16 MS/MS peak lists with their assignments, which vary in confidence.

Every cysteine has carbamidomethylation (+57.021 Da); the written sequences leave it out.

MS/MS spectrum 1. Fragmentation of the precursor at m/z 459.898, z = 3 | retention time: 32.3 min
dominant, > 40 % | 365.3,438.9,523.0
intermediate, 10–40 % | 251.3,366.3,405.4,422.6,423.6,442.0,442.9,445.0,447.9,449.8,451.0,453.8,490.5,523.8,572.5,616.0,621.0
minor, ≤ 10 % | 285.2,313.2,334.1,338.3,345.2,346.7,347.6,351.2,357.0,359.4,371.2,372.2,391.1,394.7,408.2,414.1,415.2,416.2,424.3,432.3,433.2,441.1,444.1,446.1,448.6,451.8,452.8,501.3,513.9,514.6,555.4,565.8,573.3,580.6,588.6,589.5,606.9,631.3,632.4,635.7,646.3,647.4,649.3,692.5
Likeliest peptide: no reliable match

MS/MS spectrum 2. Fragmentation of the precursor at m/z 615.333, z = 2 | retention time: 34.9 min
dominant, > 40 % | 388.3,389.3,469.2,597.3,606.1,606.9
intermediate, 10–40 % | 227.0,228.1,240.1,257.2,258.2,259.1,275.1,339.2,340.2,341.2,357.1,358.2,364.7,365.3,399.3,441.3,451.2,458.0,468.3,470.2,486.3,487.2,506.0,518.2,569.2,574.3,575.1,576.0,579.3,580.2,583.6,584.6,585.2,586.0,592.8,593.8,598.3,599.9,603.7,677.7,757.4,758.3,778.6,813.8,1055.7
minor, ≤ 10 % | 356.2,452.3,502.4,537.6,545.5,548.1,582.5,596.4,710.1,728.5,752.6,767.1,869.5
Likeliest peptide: unknown

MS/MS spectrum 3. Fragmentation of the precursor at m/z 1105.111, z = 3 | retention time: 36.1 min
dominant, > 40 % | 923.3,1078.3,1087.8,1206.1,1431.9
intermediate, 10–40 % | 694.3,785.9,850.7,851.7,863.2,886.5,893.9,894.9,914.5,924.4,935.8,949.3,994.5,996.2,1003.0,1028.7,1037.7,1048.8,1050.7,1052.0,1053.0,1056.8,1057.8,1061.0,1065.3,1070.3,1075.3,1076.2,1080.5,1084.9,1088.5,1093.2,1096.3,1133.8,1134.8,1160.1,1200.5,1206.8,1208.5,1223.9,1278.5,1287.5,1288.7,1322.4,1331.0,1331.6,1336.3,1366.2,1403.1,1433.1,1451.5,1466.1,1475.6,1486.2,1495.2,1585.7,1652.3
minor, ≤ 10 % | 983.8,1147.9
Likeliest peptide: no reliable match

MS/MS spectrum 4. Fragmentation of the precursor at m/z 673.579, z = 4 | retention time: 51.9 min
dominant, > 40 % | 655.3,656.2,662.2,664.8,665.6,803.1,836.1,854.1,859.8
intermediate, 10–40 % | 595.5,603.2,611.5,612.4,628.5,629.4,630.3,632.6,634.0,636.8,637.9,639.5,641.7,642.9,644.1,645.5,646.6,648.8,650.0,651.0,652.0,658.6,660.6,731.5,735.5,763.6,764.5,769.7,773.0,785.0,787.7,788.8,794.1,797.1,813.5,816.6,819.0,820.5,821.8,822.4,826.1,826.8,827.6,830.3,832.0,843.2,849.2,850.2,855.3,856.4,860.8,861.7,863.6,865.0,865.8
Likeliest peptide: unidentified

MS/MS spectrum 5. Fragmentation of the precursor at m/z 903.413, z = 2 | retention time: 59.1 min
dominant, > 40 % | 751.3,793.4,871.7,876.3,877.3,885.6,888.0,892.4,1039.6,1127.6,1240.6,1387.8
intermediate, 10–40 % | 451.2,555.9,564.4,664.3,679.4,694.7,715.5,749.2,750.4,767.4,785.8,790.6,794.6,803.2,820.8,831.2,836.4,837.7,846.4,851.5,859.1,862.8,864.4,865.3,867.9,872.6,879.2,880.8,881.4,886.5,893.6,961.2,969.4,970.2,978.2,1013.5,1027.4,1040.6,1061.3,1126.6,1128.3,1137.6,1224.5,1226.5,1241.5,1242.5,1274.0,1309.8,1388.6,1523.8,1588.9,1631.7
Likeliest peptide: unidentified

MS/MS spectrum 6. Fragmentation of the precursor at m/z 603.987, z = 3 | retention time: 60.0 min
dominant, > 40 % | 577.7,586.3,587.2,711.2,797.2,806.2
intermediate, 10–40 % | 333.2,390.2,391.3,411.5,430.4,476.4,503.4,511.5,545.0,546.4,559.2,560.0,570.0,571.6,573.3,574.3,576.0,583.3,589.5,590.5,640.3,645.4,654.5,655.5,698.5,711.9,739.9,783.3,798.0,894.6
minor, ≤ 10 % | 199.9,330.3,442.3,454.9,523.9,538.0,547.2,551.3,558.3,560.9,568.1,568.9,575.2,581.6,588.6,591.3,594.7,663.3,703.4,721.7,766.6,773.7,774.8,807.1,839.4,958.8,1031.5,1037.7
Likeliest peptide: no confident match

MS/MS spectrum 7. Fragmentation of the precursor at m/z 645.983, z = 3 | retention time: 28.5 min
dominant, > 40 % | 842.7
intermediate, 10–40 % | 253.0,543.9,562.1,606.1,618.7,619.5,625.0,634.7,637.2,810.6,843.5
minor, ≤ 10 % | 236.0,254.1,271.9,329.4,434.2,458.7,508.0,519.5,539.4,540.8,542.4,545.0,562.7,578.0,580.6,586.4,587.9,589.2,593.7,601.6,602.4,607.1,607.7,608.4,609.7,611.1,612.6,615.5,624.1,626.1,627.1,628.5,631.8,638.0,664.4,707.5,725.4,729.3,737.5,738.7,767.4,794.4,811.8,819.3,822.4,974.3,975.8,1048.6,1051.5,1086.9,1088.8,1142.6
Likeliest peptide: DHPLM[Oxidation]DGSVTPIDNRPR
Confidence in the match: 99%
Explained intensity: 34%
Bond coverage: 6 of 16
From protein: Semaphorin-4D (SEMA4D, A0A8C0PKB4)
Annotated peaks: 253.0 -> b2, 542.4 -> y4, 562.1 -> y15 3+, 578.0 -> y10 2+, 606.1 -> y11 2+, 607.7 -> y16 3+, 725.4 -> b6, 737.5 -> y13 2+, 842.7 -> y15 2+

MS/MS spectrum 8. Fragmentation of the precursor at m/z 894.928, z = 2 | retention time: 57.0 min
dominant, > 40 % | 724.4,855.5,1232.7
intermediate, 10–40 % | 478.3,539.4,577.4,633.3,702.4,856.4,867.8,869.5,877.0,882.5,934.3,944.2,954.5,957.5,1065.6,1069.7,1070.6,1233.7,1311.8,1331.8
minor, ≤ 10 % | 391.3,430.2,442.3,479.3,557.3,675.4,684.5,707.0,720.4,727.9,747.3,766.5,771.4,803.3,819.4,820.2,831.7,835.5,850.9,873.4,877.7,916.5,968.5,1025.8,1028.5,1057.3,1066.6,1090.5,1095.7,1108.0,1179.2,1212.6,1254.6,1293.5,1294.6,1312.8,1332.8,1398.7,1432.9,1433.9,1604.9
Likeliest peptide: ALDGTVYDVMFVSTDR
Confidence in the match: 99%
Explained intensity: 63%
Bond coverage: 11 of 15
From protein: Semaphorin-4D (SEMA4D, A0A8C0PKB4)
Annotated peaks: 391.3 -> y3, 478.3 -> y4, 479.3 -> y4 isotope, 539.4 -> b6-H2O, 557.3 -> b6, 577.4 -> y5, 702.4 -> b7-H2O, 720.4 -> b7, 724.4 -> y6, 835.5 -> b8, 855.5 -> y7, 856.4 -> y7 isotope, 916.5 -> b9-H2O, 954.5 -> y8, 1065.6 -> b10, 1066.6 -> b10 isotope, 1069.7 -> y9, 1070.6 -> y9 isotope, 1212.6 -> b11, 1232.7 -> y10, 1233.7 -> y10 isotope, 1311.8 -> b12, 1312.8 -> b12 isotope, 1331.8 -> y11, 1332.8 -> y11 isotope, 1398.7 -> b13, 1432.9 -> y12, 1433.9 -> y12 isotope, 1604.9 -> y14

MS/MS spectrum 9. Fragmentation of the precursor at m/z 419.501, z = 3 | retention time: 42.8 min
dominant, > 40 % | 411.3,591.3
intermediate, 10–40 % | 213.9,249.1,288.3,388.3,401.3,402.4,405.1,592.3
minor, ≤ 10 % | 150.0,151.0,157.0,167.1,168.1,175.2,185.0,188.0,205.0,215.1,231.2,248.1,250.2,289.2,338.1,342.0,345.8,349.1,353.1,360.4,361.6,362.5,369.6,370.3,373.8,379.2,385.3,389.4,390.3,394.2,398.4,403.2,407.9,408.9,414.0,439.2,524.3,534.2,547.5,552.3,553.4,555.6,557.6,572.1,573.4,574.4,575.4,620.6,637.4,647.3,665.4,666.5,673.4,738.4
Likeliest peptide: unassigned

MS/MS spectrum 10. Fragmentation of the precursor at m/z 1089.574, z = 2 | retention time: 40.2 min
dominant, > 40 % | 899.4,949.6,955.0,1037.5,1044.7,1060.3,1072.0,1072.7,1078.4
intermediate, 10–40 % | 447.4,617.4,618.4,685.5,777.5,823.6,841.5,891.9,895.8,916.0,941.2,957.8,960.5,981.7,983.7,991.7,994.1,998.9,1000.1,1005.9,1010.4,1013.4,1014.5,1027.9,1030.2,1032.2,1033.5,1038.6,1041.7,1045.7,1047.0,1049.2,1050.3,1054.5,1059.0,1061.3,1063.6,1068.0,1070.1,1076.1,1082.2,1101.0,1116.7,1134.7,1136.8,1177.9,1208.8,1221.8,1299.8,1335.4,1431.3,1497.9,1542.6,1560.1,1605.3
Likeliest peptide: WQLLTTLSCLVMLTGAQSR
Confidence in the match: 35%
Alternatives: another sequence or form - 65%
Annotated peaks: no ion series assigned

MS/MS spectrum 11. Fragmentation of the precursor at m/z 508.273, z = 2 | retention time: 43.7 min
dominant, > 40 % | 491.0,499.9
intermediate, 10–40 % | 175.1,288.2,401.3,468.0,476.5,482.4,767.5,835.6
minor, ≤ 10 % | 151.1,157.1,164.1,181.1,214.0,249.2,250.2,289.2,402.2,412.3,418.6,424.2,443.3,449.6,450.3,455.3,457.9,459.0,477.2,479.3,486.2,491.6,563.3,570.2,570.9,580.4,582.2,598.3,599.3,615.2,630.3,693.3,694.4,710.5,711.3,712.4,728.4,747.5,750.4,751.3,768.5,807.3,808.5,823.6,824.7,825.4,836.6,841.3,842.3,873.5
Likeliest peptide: no peptide assigned

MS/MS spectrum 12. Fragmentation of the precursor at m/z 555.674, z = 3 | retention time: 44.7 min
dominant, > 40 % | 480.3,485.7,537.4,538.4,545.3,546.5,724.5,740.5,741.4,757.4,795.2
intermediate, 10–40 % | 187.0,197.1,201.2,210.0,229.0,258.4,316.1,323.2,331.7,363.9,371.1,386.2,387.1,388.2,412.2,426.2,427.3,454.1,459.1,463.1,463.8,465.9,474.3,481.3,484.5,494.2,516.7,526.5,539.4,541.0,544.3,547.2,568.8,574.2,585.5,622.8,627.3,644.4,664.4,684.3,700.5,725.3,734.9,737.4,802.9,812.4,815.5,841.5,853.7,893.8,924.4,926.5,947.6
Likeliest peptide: VEIKDVKLPVQLQR
Confidence in the match: 55%
Alternatives: another sequence or form - 45%
Annotated peaks: 201.2 -> a2, 229.0 -> b2, 463.1 -> b8 2+, 541.0 -> y9 2+, 544.3 -> y4, 585.5 -> b5, 684.3 -> b6, 740.5 -> y6, 812.4 -> b7, 853.7 -> y7

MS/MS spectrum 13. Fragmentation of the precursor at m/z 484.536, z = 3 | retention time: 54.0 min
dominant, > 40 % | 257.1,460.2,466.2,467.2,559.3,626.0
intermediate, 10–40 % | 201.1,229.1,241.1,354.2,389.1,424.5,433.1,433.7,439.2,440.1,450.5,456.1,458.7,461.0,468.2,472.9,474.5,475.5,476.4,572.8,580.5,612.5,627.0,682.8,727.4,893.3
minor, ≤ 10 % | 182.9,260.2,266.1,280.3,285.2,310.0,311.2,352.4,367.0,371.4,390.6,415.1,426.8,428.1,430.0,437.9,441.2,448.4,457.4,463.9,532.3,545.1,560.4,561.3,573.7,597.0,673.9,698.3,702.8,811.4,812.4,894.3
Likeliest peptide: no confident match

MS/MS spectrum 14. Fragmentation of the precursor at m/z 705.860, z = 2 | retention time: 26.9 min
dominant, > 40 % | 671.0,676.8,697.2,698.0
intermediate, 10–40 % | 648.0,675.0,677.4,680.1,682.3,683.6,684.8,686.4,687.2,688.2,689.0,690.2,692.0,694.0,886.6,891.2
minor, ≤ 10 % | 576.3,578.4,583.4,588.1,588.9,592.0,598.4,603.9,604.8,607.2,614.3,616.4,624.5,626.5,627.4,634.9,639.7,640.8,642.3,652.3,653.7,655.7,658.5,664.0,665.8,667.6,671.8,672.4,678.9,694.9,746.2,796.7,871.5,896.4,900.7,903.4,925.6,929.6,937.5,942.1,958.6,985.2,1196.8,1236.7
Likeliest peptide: unassigned

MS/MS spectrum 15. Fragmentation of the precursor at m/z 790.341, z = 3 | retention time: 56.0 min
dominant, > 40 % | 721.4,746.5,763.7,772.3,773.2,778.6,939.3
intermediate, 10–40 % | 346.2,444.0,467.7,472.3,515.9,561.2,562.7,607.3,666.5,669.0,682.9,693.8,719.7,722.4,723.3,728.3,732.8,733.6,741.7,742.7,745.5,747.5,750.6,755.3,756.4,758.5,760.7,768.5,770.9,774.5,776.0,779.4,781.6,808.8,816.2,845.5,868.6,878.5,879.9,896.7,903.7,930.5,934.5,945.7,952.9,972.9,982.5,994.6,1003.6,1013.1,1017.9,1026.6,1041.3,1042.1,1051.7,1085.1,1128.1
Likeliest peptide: unknown

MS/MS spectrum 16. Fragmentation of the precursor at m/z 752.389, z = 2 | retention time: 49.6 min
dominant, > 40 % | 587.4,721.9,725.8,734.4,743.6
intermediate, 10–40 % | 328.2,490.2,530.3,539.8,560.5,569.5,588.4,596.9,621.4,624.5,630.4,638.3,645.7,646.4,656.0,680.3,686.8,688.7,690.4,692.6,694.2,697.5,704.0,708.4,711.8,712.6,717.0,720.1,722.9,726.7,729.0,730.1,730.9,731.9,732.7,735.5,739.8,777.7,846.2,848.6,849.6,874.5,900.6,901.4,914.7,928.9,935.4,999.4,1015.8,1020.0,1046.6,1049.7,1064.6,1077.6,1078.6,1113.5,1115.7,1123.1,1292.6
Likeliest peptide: VLDVNDNFPTLEK
Confidence in the match: 85%
Alternatives: another sequence or form - 15%
Explained intensity: 34%
Bond coverage: 8 of 12
Annotated peaks: 328.2 -> b3, 490.2 -> y4, 587.4 -> y5, 588.4 -> y5 isotope, 638.3 -> b6-H2O, 646.4 -> y11 2+, 734.4 -> y6, 735.5 -> y6 isotope, 743.6 -> prec-H2O 2+, 848.6 -> y7, 849.6 -> y7 isotope, 1077.6 -> y9, 1078.6 -> y9 isotope, 1115.7 -> b10

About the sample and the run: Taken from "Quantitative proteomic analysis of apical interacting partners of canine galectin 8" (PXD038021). Organism: Canis lupus familiaris. Apical surface biotinylation, GST-galectin 8 incubation, two-step affinity purification, SDS-PAGE with silver stain, band excision, in-gel tryptic digestion, LC-MS/MS on LTQ-Orbitrap Elite. Sample details: treatment: GST-galectin 8 pull-down; extract: apical biotinylation and two-step affinity purification. The enzyme used for digestion was trypsin. These are CID spectra acquired on LTQ Orbitrap Elite. Fragment masses are of low resolution, good to about 0.5 m/z.